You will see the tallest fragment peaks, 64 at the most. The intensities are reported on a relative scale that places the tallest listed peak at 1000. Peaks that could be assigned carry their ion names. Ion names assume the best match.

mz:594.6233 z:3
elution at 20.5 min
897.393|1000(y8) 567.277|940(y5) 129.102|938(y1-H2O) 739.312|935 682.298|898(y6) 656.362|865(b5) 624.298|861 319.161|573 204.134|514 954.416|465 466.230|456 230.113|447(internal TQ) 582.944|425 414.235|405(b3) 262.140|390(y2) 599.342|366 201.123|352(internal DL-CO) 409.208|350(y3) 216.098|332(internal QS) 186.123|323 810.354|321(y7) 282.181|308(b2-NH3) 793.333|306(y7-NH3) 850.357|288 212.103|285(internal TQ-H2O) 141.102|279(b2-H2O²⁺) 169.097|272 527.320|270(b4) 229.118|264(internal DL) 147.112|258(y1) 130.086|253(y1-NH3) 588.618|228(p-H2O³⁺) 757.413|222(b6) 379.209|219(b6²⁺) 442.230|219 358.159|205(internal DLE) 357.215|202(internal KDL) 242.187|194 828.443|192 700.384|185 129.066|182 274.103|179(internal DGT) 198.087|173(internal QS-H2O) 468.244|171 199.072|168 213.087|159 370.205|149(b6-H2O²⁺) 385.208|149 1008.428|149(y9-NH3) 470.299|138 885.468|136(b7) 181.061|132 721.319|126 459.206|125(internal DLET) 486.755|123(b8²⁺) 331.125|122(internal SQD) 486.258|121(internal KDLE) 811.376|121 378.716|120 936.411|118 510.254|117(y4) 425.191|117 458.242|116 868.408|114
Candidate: (+57.02)-LKDLETQSQDGTFDK
Probability correct: 40%
Other contenders: LKD(+57.02)LETQSQDGTFDK, probability 15%; LKDLE(+57.02)TQSQDGTFDK, probability 10%; LK(+57.02)DLETQSQDGTFDK, probability 5%
Positional isomers that this scan does not fully resolve.

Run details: Digestion protease: trypsin. How were the ions fragmented? By HCD.